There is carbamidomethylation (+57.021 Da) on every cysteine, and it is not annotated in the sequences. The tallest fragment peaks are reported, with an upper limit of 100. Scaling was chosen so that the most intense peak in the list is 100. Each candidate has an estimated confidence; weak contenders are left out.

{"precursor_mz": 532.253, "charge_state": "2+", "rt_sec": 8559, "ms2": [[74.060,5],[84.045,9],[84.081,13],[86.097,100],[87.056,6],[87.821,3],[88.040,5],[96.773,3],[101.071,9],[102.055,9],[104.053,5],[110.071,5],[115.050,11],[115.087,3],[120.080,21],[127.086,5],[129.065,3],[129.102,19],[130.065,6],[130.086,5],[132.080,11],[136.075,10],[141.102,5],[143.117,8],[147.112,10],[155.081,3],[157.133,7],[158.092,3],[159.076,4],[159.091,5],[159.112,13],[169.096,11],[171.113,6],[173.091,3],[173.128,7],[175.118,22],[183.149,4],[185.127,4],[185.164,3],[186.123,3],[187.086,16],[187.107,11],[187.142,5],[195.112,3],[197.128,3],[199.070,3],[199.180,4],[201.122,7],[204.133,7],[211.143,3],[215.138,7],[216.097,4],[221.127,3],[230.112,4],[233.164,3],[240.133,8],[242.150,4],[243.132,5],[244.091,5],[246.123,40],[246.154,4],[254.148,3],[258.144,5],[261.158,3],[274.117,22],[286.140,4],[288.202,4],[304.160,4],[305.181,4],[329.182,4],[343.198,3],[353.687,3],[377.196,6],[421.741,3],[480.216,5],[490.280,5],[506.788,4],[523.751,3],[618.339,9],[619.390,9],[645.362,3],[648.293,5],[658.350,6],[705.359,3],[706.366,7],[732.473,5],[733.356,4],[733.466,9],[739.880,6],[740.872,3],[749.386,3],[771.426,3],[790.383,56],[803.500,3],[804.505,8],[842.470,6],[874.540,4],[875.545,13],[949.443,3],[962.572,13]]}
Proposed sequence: SWGDQLMAR (confident, 99%)
Monoisotopic mass: 1062.4917 Da | Backbone bonds with an ion: 7 of 8 | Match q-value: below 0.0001 | Neutral mass: 1062.491 Da
Identified fragments: 86.097 imm. L/I | 790.383 y7 | 246.123 a2 | 175.118 y1 | 274.117 b2 | 618.339 y5 | 101.071 imm. Q | 84.045 imm. Q-NH3 | 377.196 y3 | 490.280 y4 | 159.091 imm. W | 104.053 imm. M | 480.216 y8-NH3++ | 88.040 imm. D | 246.154 y2 | 733.356 y6 | 158.092 y1-NH3

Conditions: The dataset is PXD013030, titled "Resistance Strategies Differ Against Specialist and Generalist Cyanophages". For digestion, trypsin was used. Acquisition details: instrument Q Exactive, fragmentation HCD.